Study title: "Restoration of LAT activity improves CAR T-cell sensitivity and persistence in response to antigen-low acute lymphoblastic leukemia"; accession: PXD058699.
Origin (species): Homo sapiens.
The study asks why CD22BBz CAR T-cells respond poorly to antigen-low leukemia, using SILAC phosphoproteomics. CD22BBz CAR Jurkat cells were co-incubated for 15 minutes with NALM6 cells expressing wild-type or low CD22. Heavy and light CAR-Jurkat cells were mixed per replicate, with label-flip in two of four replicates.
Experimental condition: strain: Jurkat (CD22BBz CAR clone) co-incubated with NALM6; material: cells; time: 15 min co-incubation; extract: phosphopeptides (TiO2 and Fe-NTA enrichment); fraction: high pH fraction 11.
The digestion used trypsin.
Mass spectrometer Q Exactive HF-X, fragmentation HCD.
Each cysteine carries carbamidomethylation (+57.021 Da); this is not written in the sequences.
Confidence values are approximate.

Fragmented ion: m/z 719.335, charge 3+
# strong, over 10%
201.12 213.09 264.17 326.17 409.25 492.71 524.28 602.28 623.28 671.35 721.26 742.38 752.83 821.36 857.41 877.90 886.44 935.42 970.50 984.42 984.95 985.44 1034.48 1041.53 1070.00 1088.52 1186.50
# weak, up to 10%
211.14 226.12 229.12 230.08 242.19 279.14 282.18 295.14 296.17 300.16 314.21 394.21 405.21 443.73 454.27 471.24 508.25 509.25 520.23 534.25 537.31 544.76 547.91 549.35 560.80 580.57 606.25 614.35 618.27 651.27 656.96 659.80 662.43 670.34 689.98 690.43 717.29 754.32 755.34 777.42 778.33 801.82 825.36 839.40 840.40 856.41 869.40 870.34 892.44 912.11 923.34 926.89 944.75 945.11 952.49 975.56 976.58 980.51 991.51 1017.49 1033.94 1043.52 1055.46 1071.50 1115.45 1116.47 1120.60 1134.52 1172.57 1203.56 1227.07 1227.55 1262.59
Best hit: MK(+4)PAGS(ph)VNDMALDAFDLDR(+6)
Assignment confidence: 0.99
Runners-up: none
Mods: a SILAC label on K2, phosphorylation on S6 and a heavy SILAC label on R19
Molecular formula: C81[13C]6H137[2H]4N24O33PS2
Calculated monoisotopic mass: 2154.9724 Da
Backbone bonds with an ion: 11 of 18
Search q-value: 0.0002
From protein: Ena/VASP-like protein (EVL, Q9UI08)
Taxon: Homo sapiens
Neutral mass: 2154.983 Da
Order not fixed by the main ion series: M1-K2, P3-N8, D18-R19
Identified fragments: 857.41 = y7 | 742.38 = y6 | 671.35 = y5 | 970.50 = y8 | 201.12 = LD-CO internal | 409.25 = y3 | 1041.53 = y9 | 524.28 = y4 | 984.42 = b9 | 1088.52 = b11-H3PO4 | 1186.50 = b11 | 492.71 = b9(2+) | 886.44 = b9-H3PO4 | 264.17 = b2 | 229.12 = LD internal | 300.16 = ALD internal | 1017.49 = b10-H3PO4 | 825.36 = y14-H2O(2+) | 443.73 = b9-H3PO4(2+) | 544.76 = b11-H3PO4(2+) | 1115.45 = b10 | 509.25 = b10-H3PO4(2+) | 839.40 = y7-H2O | 226.12 = PAG internal | 279.14 = y2-NH3 | 869.40 = b8 | 1172.57 = y10 | 296.17 = y2 | 230.08 = ND internal | 952.49 = y8-H2O